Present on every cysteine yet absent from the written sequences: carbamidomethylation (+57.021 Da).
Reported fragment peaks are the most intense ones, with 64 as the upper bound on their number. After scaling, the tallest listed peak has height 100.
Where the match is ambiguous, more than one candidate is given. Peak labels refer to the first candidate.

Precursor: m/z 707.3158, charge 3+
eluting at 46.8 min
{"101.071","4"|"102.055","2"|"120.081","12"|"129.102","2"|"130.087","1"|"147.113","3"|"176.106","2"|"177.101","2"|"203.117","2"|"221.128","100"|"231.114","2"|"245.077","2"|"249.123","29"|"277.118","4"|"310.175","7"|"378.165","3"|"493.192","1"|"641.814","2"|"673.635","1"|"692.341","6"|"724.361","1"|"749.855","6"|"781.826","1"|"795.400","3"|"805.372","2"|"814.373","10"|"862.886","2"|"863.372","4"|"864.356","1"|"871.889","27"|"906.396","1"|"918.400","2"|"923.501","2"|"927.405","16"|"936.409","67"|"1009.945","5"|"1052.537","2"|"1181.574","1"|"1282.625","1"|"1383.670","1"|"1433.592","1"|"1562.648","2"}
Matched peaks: a2 (221.128); y15²⁺ (936.409); b2 (249.123); y14²⁺ (871.889); y15-H2O²⁺ (927.405); Imm-F (120.081); y13²⁺ (814.373); y2 (310.175); y12²⁺ (749.855); y11²⁺ (692.341); y16²⁺ (1009.945); internal FE (277.118); y14-NH3²⁺ (863.372); b3 (378.165); y1 (147.113); y6 (795.400); y1-H2O (129.102); y8 (1052.537); y14-H2O²⁺ (862.886); y13-H2O²⁺ (805.372); y7 (923.501); b2-H2O (231.114); y10²⁺ (641.814); Imm-E (102.055); internal ED (245.077); y1-NH3 (130.087); y10 (1282.625); y9 (1181.574); b4 (493.192); y5 (724.361); y16³⁺ (673.635); y11 (1383.670)
Peptide matches:
- TFEDEDTTEEKAREEYK, 0.99
Elemental formula: C89H134N22O38
Calculated monoisotopic mass: 2118.9229 Da
Precursor error: +1.2 ppm
Share of listed intensity explained: 95%
Measured neutral mass: 2118.926 Da
Order taken from the database: R13-E15

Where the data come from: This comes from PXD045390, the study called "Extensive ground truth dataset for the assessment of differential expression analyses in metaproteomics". For digestion, trypsin was used. Acquired on Orbitrap Exploris 480 with HCD.